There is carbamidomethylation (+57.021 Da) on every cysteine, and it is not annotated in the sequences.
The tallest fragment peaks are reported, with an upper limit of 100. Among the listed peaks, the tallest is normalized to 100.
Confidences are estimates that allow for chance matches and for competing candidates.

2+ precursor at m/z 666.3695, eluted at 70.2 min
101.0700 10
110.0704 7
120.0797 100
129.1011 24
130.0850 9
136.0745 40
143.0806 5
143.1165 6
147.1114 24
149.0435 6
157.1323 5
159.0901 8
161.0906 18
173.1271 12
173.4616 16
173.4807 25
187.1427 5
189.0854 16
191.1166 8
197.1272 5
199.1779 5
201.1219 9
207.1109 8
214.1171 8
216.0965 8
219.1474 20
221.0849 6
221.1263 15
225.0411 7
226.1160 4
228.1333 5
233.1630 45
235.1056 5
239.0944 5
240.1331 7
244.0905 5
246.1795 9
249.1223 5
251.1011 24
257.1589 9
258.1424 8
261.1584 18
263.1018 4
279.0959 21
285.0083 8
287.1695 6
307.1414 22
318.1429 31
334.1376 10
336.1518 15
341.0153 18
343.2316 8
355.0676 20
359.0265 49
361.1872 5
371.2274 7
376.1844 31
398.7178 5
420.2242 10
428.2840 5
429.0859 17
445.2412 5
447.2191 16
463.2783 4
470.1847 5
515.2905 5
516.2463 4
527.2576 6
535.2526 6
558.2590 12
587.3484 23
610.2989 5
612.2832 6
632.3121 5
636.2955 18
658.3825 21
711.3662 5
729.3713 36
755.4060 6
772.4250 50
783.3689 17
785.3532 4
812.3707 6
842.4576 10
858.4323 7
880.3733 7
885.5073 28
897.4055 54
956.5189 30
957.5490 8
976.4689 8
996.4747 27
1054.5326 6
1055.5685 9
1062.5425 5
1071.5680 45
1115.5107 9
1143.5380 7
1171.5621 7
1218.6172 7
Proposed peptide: LFDALNAGGNIVK
Estimated probability: 0.99
Elemental formula: C60H98N16O18 | Theoretical neutral mass: 1330.7245 Da | Explained intensity: 33% | Source protein: WD repeat-containing 47-like protein (ROHU_012708, A0A498LAM7) | Location: 220-232 | Species: Labeo rohita | Measured neutral mass: 1330.724 Da
Ions assigned: 147.11 (y1); 246.18 (y2); 587.35 (y6); 658.38 (y7); 772.43 (y8); 885.51 (y9); 1071.57 (y11); 261.16 (b2); 376.18 (b3); 447.22 (b4); 129.10 (y1-18); 130.09 (y1-17); 755.41 (y8-17); 1054.53 (y11-17); 233.16 (a2); 334.14 (internal FDA); 120.08 (F immonium)

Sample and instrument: The sample comes from Labeo rohita. The sample: material: intestine tissue; treatment: vehicle (PBS injection); time: 48 hours post infection. Digested with trypsin. Which instrument and fragmentation? Orbitrap Fusion and HCD.